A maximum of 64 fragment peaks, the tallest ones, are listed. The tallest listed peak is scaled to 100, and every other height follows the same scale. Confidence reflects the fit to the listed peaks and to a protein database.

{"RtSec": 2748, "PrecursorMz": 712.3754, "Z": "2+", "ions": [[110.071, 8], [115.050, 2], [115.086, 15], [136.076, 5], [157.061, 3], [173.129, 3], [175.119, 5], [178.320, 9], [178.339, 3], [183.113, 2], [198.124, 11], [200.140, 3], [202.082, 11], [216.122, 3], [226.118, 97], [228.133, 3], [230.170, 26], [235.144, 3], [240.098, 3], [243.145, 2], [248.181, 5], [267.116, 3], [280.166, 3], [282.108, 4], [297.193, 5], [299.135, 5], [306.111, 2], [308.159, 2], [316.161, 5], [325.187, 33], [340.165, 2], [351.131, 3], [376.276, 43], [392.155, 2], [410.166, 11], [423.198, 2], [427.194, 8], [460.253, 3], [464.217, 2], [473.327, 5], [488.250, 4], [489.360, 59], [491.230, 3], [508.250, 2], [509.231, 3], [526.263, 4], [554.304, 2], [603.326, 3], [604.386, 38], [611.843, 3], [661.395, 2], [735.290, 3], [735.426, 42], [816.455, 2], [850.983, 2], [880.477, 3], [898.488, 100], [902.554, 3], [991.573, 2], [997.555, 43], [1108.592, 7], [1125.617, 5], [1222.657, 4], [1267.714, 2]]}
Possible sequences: {"SNPQVYMDIK(tmt)": "99%"}
Modifications: a TMT 6/10/11-plex tag on K10 | Theoretical neutral mass: 1422.7380 Da | Error: -1.2 ppm | Backbone bonds with an ion: 8 of 9 | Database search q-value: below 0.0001 | Residues the ladder does not order: S1-N2
Interpreted peaks:
  136.076 imm(Y)
  198.124 internal PQ-CO
  200.140 internal QV-CO
  202.082 b2
  226.118 internal PQ
  228.133 internal QV
  230.170 cleaved tag
  282.108 b3-NH3
  299.135 b3
  325.187 internal PQV
  376.276 y1
  410.166 b4-NH3
  427.194 b4
  488.250 internal PQVY
  489.360 y2
  508.250 b5-H2O
  509.231 b5-NH3
  526.263 b5
  554.304 y7-H2O^2
  603.326 y8-NH3^2
  604.386 y3
  611.843 y8^2
  735.426 y4
  880.477 y5-H2O
  898.488 y5
  997.555 y6
  1108.592 y7-NH3
  1125.617 y7

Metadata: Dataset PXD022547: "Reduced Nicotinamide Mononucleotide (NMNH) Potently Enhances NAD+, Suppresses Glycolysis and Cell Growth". The sample was taken from Homo sapiens. Peptides were generated by digestion with trypsin. Acquisition details: instrument Orbitrap Fusion Lumos, fragmentation HCD.